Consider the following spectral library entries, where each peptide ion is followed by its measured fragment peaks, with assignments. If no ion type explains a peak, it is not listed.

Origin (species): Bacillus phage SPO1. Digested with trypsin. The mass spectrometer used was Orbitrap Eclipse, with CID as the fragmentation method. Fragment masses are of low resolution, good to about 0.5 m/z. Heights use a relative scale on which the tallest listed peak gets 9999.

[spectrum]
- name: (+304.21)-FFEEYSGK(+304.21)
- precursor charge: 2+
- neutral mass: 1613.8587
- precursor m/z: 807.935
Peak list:
Peak: 424.23 / 2469 [a1]
Peak: 451.20 / 4755 [y1]
Peak: 452.18 / 7786 [b1]
Peak: 508.08 / 5017 [y2]
Peak: 571.19 / 1245 [a2]
Peak: 595.17 / 7995 [y3]
Peak: 595.98 / 1109 [y3 isotope]
Peak: 599.07 / 4271 [b2]
Peak: 699.97 / 907 [a3]
Peak: 728.11 / 7955 [b3]
Peak: 729.23 / 1670 [b3 isotope]
Peak: 758.17 / 9670 [y4]
Peak: 759.07 / 1746 [y4 isotope]
Peak: 798.86 / 4211 [precursor-H2O 2+]
Peak: 829.06 / 937 [a4]
Peak: 857.05 / 8044 [b4]
Peak: 858.18 / 2449 [b4 isotope]
Peak: 887.19 / 5528 [y5]
Peak: 888.21 / 2751 [y5 isotope]
Peak: 1016.15 / 4840 [y6]
Peak: 1020.23 / 6559 [b5]
Peak: 1021.25 / 1899 [b5 isotope]
Peak: 1107.13 / 3364 [b6]
Peak: 1108.08 / 1922 [b6 isotope]
Peak: 1163.24 / 9999 [y7]
Peak: 1164.19 / 6293 [y7 isotope]
Confidence in the match: 0.99

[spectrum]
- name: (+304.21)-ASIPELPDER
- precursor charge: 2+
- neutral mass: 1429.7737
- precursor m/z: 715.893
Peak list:
Peak: 304.12 / 9999 [y2]
Peak: 348.30 / 608 [a1]
Peak: 376.14 / 1423 [b1]
Peak: 463.07 / 1709 [b2]
Peak: 548.32 / 869 [a3]
Peak: 558.28 / 2551 [b3-H2O]
Peak: 575.91 / 7636 [b3]
Peak: 629.11 / 7392 [y5]
Peak: 706.94 / 3574 [precursor-H2O 2+]
Peak: 802.18 / 5307 [b5]
Peak: 855.23 / 4035 [y7]
Peak: 856.22 / 1061 [y7 isotope]
Peak: 915.35 / 2037 [b6]
Peak: 916.25 / 925 [b6 isotope]
Peak: 1055.33 / 2444 [y9]
Peak: 1127.30 / 8529 [b8]
Peak: 1128.10 / 2756 [b8 isotope]
Peak: 1256.46 / 1111 [b9]
Confidence in the match: 0.99

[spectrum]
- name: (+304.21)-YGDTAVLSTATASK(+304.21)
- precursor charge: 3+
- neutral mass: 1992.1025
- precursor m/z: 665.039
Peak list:
Peak: 451.19 / 3586 [y1]
Peak: 452.17 / 253 [y1 isotope]
Peak: 512.58 / 310 [b7 2+]
Peak: 538.13 / 4836 [y2]
Peak: 539.16 / 768 [y2 isotope]
Peak: 547.23 / 205 [b8-H2O 2+]
Peak: 609.07 / 891 [y3]
Peak: 633.19 / 2646 [b10-H2O 2+]
Peak: 642.11 / 638 [b10 2+]
Peak: 683.90 / 620 [b11-H2O 2+]
Peak: 693.01 / 1172 [b11 2+]
Peak: 710.23 / 1097 [y4]
Peak: 719.29 / 9999 [b12-H2O 2+]
Peak: 728.24 / 2243 [b12 2+]
Peak: 771.75 / 6059 [b13 2+]
Peak: 911.11 / 233 [b6]
Confidence in the match: 0.99

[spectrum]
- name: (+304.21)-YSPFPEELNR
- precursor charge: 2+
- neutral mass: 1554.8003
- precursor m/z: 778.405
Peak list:
Peak: 402.22 / 1506 [y3]
Peak: 440.14 / 2372 [a1]
Peak: 468.10 / 6786 [b1]
Peak: 527.00 / 781 [a2]
Peak: 531.05 / 4607 [y4]
Peak: 532.01 / 669 [y4 isotope]
Peak: 537.16 / 755 [b2-H2O]
Peak: 555.10 / 5661 [b2]
Peak: 739.24 / 747 [y6-H2O]
Peak: 740.07 / 1493 [y6-NH3]
Peak: 757.09 / 5873 [y6]
Peak: 769.11 / 2026 [precursor-H2O 2+]
Peak: 799.11 / 4755 [b4]
Peak: 800.07 / 1282 [b4 isotope]
Peak: 1001.18 / 7423 [y8]
Peak: 1002.30 / 1783 [y8 isotope]
Peak: 1025.21 / 3128 [b6]
Peak: 1026.10 / 1175 [b6 isotope]
Peak: 1088.43 / 9999 [y9]
Peak: 1089.47 / 811 [y9 isotope]
Peak: 1154.27 / 3160 [b7]
Peak: 1267.40 / 823 [b8]
Peak: 1381.31 / 2243 [b9]
Peak: 1382.29 / 954 [b9 isotope]
Confidence in the match: 0.99

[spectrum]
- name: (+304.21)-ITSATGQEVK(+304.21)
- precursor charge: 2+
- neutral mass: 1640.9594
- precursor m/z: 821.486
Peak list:
Peak: 390.18 / 2516 [a1]
Peak: 418.20 / 7260 [b1]
Peak: 419.30 / 1262 [b1 isotope]
Peak: 451.17 / 9375 [y1]
Peak: 519.21 / 3987 [b2]
Peak: 550.20 / 4812 [y2]
Peak: 587.96 / 935 [b3-H2O]
Peak: 606.18 / 1667 [b3]
Peak: 659.25 / 1486 [b4-H2O]
Peak: 661.18 / 2979 [y3-H2O]
Peak: 677.22 / 3799 [b4]
Peak: 679.24 / 2559 [y3]
Peak: 778.42 / 4016 [b5]
Peak: 789.31 / 2520 [y4-H2O]
Peak: 790.33 / 2554 [y4-NH3]
Peak: 812.45 / 4060 [precursor-H2O 2+]
Peak: 835.30 / 957 [b6]
Peak: 864.23 / 4722 [y5]
Peak: 963.29 / 2380 [b7]
Peak: 1036.53 / 2727 [y7]
Peak: 1092.34 / 5789 [b8]
Peak: 1093.38 / 1411 [b8 isotope]
Peak: 1123.47 / 4280 [y8]
Peak: 1191.64 / 8101 [b9]
Peak: 1224.36 / 9999 [y9]
Confidence in the match: 0.99